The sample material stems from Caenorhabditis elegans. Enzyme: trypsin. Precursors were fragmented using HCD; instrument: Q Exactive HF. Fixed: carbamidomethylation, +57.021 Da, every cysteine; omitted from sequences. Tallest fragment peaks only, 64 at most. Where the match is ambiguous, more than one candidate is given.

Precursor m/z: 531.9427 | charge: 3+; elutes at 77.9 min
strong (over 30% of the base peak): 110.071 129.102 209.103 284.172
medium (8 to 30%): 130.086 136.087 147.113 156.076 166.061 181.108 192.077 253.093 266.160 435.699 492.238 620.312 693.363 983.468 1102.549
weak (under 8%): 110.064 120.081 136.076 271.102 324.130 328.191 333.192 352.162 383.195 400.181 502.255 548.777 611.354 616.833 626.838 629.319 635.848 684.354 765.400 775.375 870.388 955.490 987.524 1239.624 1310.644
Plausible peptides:
1) AHDDRFQIIVDHK (99%)
Modified residues: none
Calculated mass: 1592.8059 Da
Explained intensity: 74%
Cleavages seen: 7 of 12
Annotation:
  110.071 imm H
  120.081 imm F
  129.102 y1-H2O
  130.086 y1-NH3
  147.113 y1
  181.108 a2
  209.103 b2
  253.093 internal HD
  266.160 y2-H2O
  284.172 y2
  324.130 b3
  352.162 internal VDH
  435.699 b7 2+
  492.238 b8 2+
  548.777 b9 2+
  611.354 y5
  626.838 y10-H2O 2+
  635.848 y10 2+
  684.354 y11-H2O 2+
  693.363 y11 2+
  870.388 b7
  983.468 b8
  1310.644 b11